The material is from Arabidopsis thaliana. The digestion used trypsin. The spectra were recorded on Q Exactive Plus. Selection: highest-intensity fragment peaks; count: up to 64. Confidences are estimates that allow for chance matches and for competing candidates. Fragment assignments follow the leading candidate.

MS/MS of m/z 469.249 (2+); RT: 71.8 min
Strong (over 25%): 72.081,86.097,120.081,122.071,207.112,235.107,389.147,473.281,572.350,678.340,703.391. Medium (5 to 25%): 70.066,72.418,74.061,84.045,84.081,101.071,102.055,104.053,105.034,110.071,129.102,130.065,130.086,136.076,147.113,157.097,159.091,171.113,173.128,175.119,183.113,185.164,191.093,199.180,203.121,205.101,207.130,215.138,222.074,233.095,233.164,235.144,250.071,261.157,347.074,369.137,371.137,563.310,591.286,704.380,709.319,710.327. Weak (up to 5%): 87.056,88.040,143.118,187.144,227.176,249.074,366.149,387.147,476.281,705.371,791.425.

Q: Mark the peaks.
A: 72.081 (immonium V); 84.045 (immonium Q-NH3); 101.071 (immonium Q); 104.053 (immonium M); 120.081 (immonium F); 175.119 (y(1)); 207.112 (a(2)); 235.107 (b(2)); 366.149 (b(3)); 473.281 (y(4)); 572.350 (y(5)); 703.391 (y(6))

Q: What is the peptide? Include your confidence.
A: SFMVAVQR, 0.98

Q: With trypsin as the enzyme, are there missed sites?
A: Missed sites: 0.